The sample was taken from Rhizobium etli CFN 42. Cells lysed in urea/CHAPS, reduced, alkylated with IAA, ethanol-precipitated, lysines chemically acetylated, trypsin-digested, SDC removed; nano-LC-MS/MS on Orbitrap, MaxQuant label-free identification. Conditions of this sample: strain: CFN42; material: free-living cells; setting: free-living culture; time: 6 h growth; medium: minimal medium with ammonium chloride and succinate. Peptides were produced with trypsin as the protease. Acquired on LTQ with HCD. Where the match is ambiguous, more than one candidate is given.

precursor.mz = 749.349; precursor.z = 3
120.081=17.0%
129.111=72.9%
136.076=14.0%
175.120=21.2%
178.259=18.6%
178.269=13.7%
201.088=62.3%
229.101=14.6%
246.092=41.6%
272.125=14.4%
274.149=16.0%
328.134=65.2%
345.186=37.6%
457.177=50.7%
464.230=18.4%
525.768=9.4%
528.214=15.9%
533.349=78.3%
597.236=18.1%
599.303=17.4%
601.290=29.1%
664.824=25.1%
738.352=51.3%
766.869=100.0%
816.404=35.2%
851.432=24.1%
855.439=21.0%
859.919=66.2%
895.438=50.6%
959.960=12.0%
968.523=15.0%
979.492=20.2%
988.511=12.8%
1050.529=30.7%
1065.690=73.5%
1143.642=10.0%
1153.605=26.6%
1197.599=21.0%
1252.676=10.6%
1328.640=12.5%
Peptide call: C(+39.99)IAEASVGFMFAQLHHSAMR
Confidence: 70%
Fragment annotation:
  766.87 y13++
  859.92 y15++
  328.13 b3
  201.09 internal AE
  738.35 y6
  457.18 b4
  895.44 y16++
  816.40 y14++
  1050.53 y9
  601.29 y5
  664.82 y11++
  851.43 y7
  175.12 y1
  1197.60 y10
  979.49 y8
  464.23 y4
  597.24 b6-H2O
  599.30 y10++
  120.08 imm(F)
  528.21 b5
  229.10 a2
  272.13 internal AEA
  1328.64 y11
  959.96 y17++
  525.77 y9++